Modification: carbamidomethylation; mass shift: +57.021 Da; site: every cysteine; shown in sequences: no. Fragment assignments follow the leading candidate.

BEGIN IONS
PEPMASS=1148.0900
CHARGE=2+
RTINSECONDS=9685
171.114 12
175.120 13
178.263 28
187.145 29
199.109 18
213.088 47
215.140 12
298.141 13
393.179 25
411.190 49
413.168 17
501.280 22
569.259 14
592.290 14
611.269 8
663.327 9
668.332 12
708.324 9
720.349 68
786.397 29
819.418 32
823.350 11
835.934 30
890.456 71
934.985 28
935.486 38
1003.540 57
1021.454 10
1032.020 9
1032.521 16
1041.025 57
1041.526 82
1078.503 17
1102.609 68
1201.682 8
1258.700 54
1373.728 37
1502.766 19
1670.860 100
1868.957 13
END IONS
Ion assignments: [(175.120, "y1 +R"), (592.290, "y5"), (663.327, "y6 +A"), (720.349, "y7 +G"), (819.418, "y8 +V"), (890.456, "y9 +A"), (1003.540, "y10 +I"), (1102.609, "y11 +V"), (1201.682, "y12 +V"), (1258.700, "y13 +G"), (1373.728, "y14 +D"), (1502.766, "y15 +E"), (1670.860, "y17 +PA"), (835.934, "y17²⁺"), (1868.957, "y19 +PT"), (934.985, "y19²⁺"), (1041.025, "y21²⁺ +PD"), (215.140, "b2 +TL"), (1032.020, "y21-H2O²⁺"), (1032.521, "y21-NH3²⁺"), (187.145, "a2"), (171.114, "internal-AV"), (199.109, "internal-PT"), (213.088, "internal-PD"), (298.141, "internal-PAE"), (411.190, "internal-PDPT"), (413.168, "internal-PAED"), (569.259, "internal-PAEDGV"), (611.269, "internal-PTPAED"), (935.486, "y19²⁺ iso1"), (1041.526, "y21²⁺ iso1")]
Best match: TLPDPTPAEDGVVIAVGASGLCR (near certain)
Modifications: only the fixed ones; Theoretical neutral mass: 2294.1576 Da; Error: +3.4 ppm; Cleavages seen: 15 of 22; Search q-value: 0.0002; Protein's organism: Rhizobium etli; Precursor neutral mass: 2294.165 Da; Stretches of unproven order: T1-L2, P3-D4, P5-T6, P7-A8, S19-C22

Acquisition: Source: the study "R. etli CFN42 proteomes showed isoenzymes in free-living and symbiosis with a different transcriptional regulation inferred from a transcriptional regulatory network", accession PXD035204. This one is from Rhizobium etli CFN 42. Recorded for this sample: strain: CFN42; material: bacteroids from root nodules; setting: symbiosis with Phaseolus vulgaris; time: 18 days post-inoculation. Proteins were cut into peptides with trypsin. Acquired on LTQ with HCD.